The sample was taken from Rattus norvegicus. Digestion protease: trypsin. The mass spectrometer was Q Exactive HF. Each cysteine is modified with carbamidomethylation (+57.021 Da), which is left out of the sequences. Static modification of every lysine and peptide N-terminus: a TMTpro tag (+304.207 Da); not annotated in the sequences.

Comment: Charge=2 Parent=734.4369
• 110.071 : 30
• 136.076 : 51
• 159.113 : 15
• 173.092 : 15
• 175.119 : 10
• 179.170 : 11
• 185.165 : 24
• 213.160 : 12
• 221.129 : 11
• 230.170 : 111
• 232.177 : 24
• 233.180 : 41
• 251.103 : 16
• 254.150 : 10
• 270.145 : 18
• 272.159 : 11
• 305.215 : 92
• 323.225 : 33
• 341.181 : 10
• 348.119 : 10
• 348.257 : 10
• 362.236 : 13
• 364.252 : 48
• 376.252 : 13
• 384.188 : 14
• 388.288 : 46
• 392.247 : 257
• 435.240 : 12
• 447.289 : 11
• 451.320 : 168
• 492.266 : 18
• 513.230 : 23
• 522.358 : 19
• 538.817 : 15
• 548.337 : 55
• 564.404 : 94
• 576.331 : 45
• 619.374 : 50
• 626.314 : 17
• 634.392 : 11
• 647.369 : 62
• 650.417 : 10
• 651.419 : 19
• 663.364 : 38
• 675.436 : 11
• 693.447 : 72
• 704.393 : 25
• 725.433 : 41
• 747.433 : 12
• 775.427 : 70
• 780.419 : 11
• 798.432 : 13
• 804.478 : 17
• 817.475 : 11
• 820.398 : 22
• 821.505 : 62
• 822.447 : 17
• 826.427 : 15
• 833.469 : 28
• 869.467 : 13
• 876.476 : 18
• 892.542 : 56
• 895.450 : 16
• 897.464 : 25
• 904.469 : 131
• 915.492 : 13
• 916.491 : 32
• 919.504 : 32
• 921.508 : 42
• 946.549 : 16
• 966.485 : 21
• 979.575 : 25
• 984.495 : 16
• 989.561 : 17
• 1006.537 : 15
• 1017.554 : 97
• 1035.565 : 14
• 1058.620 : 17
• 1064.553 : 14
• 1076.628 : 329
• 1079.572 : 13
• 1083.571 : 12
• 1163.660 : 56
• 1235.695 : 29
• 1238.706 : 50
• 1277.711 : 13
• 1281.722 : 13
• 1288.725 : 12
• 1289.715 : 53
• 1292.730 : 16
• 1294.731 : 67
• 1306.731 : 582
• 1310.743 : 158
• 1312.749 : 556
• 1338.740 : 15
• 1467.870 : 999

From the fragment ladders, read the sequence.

For the precursor at m/z 734.4369 in charge state 2+, the neutral mass is 1466.859 Da.

The y series is read from the C-terminus and starts from water plus a proton (19.018):
y1 451.320: +432.302 = K(+304.21)
y2 564.404: +113.084 = L/I
y3 693.447: +129.043 = E
y4 821.505: +128.058 = Q
y5 892.542: +71.037 = A
y6 979.575: +87.033 = S
y7 1076.628: +97.053 = P
Step from the last y ion to MH+: 391.24 = S with the terminal +304.21

b ladder from the N-terminus, baseline proton = 1.007:
b1 392.247: +391.240 = S with the terminal +304.21
b3 576.331: +184.084 = tentatively P + S, order unknown
b4 647.369: +71.038 = A
b5 775.427: +128.058 = Q
b6 904.469: +129.042 = E
b7 1017.554: +113.085 = L/I
From the last b ion to the whole peptide (MH+ - H2O): 432.30 = K(+304.21)

For the matched peptide, SPSAQELK, the calculated mass is 1466.859 Da. The steps do not tell L from I, so the letters chosen there are not shown by the ladders.

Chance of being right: 0.99
Labelled peaks:
305.22 whole tag
364.25 a1
384.19 int(PSAQ)
392.25 b1
451.32 y1
513.23 int(PSAQE)
538.82 y7++
548.34 a3
564.40 y2
576.33 b3
619.37 a4
626.31 int(PSAQEL)
647.37 b4
675.44 y3-H2O
693.45 y3
725.43 precursor-H2O++
747.43 a5
775.43 b5
804.48 y4-NH3
821.51 y4
876.48 a6
892.54 y5
904.47 b6
979.58 y6
989.56 a7
1017.55 b7
1058.62 y7-H2O
1076.63 y7
1467.87 precursor